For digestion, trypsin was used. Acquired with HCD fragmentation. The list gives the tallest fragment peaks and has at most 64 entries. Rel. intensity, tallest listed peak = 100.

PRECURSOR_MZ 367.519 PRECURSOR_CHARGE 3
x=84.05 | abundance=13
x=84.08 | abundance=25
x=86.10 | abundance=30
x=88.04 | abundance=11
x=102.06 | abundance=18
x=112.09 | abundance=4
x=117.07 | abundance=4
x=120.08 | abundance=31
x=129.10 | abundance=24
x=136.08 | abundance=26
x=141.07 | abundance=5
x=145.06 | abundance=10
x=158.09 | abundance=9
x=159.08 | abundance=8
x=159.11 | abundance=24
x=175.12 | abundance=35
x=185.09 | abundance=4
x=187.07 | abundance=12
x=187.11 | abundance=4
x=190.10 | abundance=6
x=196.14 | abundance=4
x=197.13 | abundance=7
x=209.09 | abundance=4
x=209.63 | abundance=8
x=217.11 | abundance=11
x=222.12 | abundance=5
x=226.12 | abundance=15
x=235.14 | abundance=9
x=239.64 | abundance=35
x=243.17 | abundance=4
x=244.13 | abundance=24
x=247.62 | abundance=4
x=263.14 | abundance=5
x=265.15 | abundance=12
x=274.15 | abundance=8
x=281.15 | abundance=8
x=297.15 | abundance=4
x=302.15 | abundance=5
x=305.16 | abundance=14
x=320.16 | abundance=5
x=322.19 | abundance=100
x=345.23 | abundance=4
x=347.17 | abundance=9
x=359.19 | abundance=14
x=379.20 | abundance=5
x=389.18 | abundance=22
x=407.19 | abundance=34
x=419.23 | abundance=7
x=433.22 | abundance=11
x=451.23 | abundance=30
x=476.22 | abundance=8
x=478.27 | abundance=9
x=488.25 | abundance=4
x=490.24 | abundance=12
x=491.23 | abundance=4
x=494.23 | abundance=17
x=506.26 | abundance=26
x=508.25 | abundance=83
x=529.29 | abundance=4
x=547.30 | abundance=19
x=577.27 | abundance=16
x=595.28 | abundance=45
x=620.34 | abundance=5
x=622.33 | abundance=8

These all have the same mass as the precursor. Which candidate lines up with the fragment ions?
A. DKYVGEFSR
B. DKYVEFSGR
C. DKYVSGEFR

Choice C (DKYVSGEFR). Totals of matched b and y ions: 5 for A, 5 for B and 10 for C.

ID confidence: almost certain, 99%
Ions assigned: 322.19 [y2]; 508.25 [y4]; 595.28 [y5]; 175.12 [y1]; 407.19 [b3]; 120.08 [Imm-F]; 451.23 [y3]; 506.26 [b4]; 136.08 [Imm-Y]; 84.08 [Imm-K-NH3]; 244.13 [b2]; 159.11 [internal VS-CO]; 389.18 [b3-H2O]; 102.06 [Imm-E]; 577.27 [y5-H2O]; 226.12 [y3++]; 305.16 [y2-NH3]; 84.05 [Imm-E-H2O]; 490.24 [y4-H2O]; 187.07 [internal GE]; 433.22 [y3-H2O]; 88.04 [a1]; 217.11 [y3-H2O++]; 145.06 [internal SG]; 478.27 [a4]; 235.14 [internal YV-CO]; 158.09 [y1-NH3]; 159.08 [internal GE-CO]; 379.20 [a3]; 263.14 [internal YV]; 117.07 [internal SG-CO]; 187.11 [internal VS]; 488.25 [b4-H2O]; 297.15 [b5++]; 491.23 [y4-NH3]; 112.09 [Imm-R-NH3]